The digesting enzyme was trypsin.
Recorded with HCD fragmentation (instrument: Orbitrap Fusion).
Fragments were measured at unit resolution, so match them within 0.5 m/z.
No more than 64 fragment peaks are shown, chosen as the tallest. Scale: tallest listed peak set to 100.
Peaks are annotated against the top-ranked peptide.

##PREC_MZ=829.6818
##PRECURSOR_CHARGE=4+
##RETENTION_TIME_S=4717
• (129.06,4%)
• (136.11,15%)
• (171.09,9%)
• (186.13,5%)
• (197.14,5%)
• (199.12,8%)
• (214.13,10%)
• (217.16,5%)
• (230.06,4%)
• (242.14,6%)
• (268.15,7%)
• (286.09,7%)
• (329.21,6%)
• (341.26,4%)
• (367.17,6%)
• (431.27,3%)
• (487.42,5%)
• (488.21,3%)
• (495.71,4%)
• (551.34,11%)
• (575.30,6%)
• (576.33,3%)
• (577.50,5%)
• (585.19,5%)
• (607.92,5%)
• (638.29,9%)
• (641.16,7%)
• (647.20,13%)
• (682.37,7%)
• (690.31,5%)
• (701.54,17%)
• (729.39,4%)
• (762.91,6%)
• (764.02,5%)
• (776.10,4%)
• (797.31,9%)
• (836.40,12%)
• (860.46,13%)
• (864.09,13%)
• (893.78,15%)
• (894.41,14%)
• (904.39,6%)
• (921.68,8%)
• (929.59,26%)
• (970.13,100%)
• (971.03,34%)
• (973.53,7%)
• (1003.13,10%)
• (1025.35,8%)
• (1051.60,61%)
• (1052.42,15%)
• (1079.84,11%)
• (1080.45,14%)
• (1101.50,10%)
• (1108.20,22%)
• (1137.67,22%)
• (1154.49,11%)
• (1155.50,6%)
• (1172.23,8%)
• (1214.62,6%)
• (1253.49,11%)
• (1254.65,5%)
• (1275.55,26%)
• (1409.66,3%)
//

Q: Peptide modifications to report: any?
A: None to report.

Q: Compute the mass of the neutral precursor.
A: 3314.698 Da, calculated as (m/z − 1.00728) × 4.

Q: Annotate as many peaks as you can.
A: [(575.30, "y5"), (690.31, "y6"), (904.39, "y8"), (864.09, "y15++"), (921.68, "y16++"), (970.13, "y17++"), (647.20, "y17+++"), (1051.60, "y18++"), (1108.20, "y19++"), (1172.23, "y20++"), (199.12, "b2"), (286.09, "b3"), (729.39, "b7"), (860.46, "b8"), (973.53, "b9"), (487.42, "b9++"), (1101.50, "b10"), (551.34, "b10++"), (1214.62, "b11"), (607.92, "b11++"), (214.13, "y2-H2O"), (268.15, "b3-H2O"), (171.09, "a2"), (701.54, "y18+++ or a7"), (136.11, "imm(Y)")]

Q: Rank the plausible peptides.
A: VVSKDSLMLQLYPDAELRESHTIDVLMGR, probability 99%

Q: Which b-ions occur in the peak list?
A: b2, b3, b7, b8, b9, b10 and b11.

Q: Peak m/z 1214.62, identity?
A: That's b11 at m/z 1214.62, in other words the first 11 residues (VVSKDSLMLQL), charge 1+.